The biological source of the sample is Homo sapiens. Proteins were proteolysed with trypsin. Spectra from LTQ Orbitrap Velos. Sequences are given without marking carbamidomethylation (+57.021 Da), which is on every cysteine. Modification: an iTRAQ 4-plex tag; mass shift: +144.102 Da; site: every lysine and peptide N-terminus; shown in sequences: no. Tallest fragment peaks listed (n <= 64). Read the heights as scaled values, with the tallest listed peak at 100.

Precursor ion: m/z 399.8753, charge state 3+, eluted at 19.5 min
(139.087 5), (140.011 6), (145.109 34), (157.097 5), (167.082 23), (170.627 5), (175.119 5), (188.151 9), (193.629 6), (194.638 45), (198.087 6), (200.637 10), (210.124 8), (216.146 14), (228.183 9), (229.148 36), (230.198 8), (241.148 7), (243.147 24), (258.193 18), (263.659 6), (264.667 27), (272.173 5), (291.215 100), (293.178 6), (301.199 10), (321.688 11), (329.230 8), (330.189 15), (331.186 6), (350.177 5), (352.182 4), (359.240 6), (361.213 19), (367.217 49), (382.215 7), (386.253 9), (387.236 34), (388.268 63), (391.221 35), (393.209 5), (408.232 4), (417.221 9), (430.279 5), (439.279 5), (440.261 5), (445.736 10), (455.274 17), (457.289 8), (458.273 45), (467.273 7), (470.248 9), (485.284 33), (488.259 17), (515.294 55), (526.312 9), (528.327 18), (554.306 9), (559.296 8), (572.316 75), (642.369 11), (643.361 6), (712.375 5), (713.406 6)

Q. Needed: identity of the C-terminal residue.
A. Lysine, symbol K.

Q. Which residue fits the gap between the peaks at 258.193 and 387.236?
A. Between the peaks lies a gap of 129.043, matching glutamate (E), for which the residue mass is 129.043.

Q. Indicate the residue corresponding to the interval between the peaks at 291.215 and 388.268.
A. The peaks are 97.053 apart, matching proline (P) with residue mass 97.053.

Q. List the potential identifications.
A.
1. LEAGGAS[Phospho]PK - secure

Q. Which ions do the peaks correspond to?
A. 145.109: whole tag, 194.638: y2^2+, 229.148: y3-H3PO4^2+, 230.198: a1, 258.193: b1, 264.667: y4-H3PO4^2+, 291.215: y1, 293.178: y5-H3PO4^2+, 321.688: y6-H3PO4^2+, 359.240: a2, 367.217: precursor-H3PO4^3+, 387.236: b2, 388.268: y2, 430.279: a3, 440.261: b3-H2O, 457.289: y3-H3PO4, 458.273: b3, 515.294: b4, 528.327: y4-H3PO4, 554.306: b5-H2O, 572.316: b5, 642.369: y6-H3PO4, 712.375: b7-H3PO4, 713.406: y7-H3PO4